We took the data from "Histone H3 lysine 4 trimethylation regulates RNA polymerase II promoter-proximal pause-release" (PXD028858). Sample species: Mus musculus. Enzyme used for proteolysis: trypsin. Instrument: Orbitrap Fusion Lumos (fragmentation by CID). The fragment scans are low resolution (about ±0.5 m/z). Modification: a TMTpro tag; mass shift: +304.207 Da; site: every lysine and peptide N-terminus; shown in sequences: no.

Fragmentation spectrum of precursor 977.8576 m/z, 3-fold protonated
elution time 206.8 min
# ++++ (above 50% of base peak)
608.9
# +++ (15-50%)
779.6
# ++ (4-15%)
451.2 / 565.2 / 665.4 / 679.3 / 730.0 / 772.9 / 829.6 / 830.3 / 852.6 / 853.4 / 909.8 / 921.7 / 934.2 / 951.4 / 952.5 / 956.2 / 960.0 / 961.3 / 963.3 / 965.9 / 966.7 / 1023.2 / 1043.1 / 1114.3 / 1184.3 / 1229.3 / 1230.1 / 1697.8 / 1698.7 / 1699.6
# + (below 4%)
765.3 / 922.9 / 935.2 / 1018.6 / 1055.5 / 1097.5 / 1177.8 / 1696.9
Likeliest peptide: NLESPEELIEVFIYGSQNNK (strong)
Theoretical neutral mass: 2930.5522 Da | Backbone bonds with an ion: 10 of 19 | From protein: Developmental pluripotency-associated protein 5A (Dppa5a, Q9CQS7) | Location: 60-79 | Protein's organism: Mus musculus | Precursor neutral mass: 2930.551 Da | Order taken from the database: N1-L8, G15-Q17
Matched peaks: 451.2: y1, 565.2: y2, 608.9: b8++, 665.4: b9++, 679.3: y3, 730.0: b10++, 779.6: b11++, 853.4: b12++, 909.8: b13++, 951.4: y6, 952.5: y6 isotope, 1097.5: y7-NH3, 1697.8: y12-H2O, 1698.7: y12-NH3, 1699.6: y12-NH3 isotope